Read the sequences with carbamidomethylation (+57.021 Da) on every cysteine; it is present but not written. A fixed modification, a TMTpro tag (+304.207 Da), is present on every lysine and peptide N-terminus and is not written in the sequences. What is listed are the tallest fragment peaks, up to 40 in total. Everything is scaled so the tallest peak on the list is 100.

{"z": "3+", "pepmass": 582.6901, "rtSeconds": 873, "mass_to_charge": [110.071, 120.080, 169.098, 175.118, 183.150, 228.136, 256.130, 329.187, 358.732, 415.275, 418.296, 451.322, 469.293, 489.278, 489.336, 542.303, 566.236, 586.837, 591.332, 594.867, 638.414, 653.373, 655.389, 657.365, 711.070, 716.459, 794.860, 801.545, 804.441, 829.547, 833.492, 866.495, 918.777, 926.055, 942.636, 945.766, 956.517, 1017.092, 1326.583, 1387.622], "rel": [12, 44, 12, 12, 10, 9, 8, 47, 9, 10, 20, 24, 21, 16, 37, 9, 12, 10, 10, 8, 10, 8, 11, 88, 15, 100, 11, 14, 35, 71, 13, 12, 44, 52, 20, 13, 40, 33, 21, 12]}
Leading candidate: IALGGLLFPASNLR
How sure: almost certain, 99%
PTMs: only the fixed ones | Chemical formula: C75[13C]7H137N19[15N]2O20 | Calculated monoisotopic mass: 1745.0524 Da | Precursor error: -2.3 ppm | Share of listed intensity explained: 55% | Bonds covered: 8 of 13 | Source protein: Sex hormone-binding globulin (SHBG, P04278) | Precursor neutral mass: 1745.048 Da
Annotation: 120.080 imm. F, 169.098 PA internal, 175.118 y1, 228.136 NL internal, 256.130 PAS internal, 329.187 y6^2, 418.296 b1, 489.278 y4, 489.336 b2, 542.303 y5-H2O, 657.365 y6, 716.459 b5, 804.441 y7, 829.547 b6, 942.636 b7

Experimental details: The origin of the sample is Homo sapiens. The protease used was trypsin. Which instrument and fragmentation? Orbitrap Astral and HCD.